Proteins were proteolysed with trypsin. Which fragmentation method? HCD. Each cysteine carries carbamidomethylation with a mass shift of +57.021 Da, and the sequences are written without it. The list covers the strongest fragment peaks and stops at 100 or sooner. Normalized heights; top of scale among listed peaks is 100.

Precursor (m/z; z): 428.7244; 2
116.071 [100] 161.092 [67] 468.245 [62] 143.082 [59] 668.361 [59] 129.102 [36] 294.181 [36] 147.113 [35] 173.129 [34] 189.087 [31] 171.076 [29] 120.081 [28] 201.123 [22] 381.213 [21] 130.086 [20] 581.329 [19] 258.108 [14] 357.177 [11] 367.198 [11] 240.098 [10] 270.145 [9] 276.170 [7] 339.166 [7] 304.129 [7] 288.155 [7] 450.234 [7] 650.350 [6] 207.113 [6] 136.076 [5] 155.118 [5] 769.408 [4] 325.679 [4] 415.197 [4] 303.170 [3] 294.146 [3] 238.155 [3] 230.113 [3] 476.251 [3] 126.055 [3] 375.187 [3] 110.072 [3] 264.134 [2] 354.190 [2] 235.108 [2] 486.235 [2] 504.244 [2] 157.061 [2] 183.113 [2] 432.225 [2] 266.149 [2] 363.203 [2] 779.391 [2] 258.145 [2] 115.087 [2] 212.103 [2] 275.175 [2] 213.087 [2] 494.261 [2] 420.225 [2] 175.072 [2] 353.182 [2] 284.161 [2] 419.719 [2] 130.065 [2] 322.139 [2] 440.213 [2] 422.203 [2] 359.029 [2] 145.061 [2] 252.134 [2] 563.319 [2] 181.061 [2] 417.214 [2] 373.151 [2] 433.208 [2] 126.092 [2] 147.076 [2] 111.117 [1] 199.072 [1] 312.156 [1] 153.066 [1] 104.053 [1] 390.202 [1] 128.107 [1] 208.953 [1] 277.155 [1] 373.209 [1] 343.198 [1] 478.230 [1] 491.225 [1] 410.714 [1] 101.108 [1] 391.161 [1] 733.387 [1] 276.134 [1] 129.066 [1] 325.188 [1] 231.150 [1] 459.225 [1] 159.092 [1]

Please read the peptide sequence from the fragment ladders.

Precursor m/z 428.7244, charge 2+, neutral mass 855.434 Da.

Take water plus a proton (19.018) as the start and read the y series from the C-terminus:
y1 147.113: +128.095 = K
y2 294.181: +147.068 = F
y3 381.213: +87.032 = S
y4 468.245: +87.032 = S
y5 581.329: +113.084 = L/I
y6 668.361: +87.032 = S
y7 769.408: +101.047 = T
MH+ exceeds the last y ion by 87.03, corresponding to S

STSISSFK is the matched peptide, and its calculated mass is 855.434 Da. The mass differences alone cannot distinguish L from I.

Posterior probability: 99%
Identified fragments:
| m/z | ion |
|---|---|
| 101.108 | imm. K |
| 120.081 | imm. F |
| 129.102 | y1-H2O |
| 130.086 | y1-NH3 |
| 147.076 | int SS-CO |
| 147.113 | y1 |
| 157.061 | int SS-H2O |
| 161.092 | a2 |
| 171.076 | b2-H2O |
| 173.129 | int SI-CO |
| 175.072 | int SS |
| 183.113 | int SI-H2O |
| 189.087 | b2 |
| 201.123 | int SI |
| 207.113 | int SF-CO |
| 235.108 | int SF |
| 258.108 | b3-H2O |
| 270.145 | int SIS-H2O |
| 276.170 | y2-H2O |
| 277.155 | y2-NH3 |
| 288.155 | int SIS |
| 294.181 | y2 |
| 304.129 | int SSF-H2O |
| 322.139 | int SSF |
| 325.679 | y6-H2O++ |
| 363.203 | y3-H2O |
| 375.187 | int SISS |
| 381.213 | y3 |
| 419.719 | precursor-H2O++ |
| 450.234 | y4-H2O |
| 468.245 | y4 |
| 563.319 | y5-H2O |
| 581.329 | y5 |
| 650.350 | y6-H2O |
| 668.361 | y6 |
| 769.408 | y7 |